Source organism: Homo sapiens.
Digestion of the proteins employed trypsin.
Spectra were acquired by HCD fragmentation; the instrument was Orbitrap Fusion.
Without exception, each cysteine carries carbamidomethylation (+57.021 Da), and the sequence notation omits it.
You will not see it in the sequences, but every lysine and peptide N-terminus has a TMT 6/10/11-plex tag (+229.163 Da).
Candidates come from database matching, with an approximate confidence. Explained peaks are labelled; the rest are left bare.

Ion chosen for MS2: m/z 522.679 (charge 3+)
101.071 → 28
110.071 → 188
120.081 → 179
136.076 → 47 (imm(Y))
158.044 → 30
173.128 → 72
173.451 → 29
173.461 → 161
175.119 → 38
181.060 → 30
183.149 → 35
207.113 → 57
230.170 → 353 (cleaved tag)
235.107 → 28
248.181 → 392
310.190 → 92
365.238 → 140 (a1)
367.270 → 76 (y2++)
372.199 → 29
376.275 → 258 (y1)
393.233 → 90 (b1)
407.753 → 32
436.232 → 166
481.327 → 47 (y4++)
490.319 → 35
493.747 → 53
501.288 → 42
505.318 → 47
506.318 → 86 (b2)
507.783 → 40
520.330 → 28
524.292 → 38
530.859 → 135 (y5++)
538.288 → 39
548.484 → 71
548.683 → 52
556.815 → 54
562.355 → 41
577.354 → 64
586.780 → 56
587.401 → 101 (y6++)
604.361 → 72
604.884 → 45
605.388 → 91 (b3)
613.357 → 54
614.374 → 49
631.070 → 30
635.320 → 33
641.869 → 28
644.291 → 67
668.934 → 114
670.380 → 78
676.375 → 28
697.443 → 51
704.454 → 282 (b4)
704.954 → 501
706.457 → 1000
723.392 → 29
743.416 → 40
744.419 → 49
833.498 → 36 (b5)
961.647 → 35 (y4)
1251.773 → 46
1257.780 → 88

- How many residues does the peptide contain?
  Peptide length = 7 residues.

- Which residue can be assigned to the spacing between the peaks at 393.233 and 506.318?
  The gap amounts to 113.085; the matching residue is leucine or isoleucine (L/I) at residue mass 113.084.

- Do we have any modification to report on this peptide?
  The answer is no.

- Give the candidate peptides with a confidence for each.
  YIVVEKK
Posterior probability: 99%
Probably co-isolated: EAALEPSMEK (3+), giving 501.288: b3 | 505.318: y2 | 614.374: b4 | 723.392: y4 | 743.416: b5